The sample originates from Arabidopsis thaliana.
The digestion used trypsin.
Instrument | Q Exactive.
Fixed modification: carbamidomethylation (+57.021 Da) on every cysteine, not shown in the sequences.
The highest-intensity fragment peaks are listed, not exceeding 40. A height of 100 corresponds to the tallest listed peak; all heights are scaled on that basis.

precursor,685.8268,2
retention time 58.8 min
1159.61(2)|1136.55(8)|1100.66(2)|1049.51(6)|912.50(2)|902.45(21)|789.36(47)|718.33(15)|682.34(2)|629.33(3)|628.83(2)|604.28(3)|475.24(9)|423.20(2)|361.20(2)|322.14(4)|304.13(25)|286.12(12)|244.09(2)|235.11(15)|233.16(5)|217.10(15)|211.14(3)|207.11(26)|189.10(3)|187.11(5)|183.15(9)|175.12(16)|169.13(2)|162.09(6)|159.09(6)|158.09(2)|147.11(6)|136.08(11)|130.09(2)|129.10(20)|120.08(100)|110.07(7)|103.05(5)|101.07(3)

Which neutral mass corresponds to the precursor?
A neutral mass of 1369.639 Da follows from (m/z − 1.00728) × 2.

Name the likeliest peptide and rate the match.
FSSFIANENWR
Confidence in the match: 0.99

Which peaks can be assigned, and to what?
120.08 is Imm-F, 789.36 is y6, 207.11 is a2, 304.13 is b3-H2O, 902.45 is y7, 175.12 is y1, 217.10 is b2-H2O, 235.11 is b2, 718.33 is y5, 475.24 is y3, 1136.55 is y9, 159.09 is Imm-W, 1049.51 is y8, 322.14 is b3, 604.28 is y4, 158.09 is y1-NH3, 244.09 is int. NE, 361.20 is y2

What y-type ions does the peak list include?
y1, y2, y3, y4, y5, y6, y7, y8 and y9.

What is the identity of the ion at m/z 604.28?
m/z 604.28 corresponds to y4, i.e. the last 4 residues (ENWR), charge 1+.

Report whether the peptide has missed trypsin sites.
No missed sites.

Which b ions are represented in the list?
b2 and b3.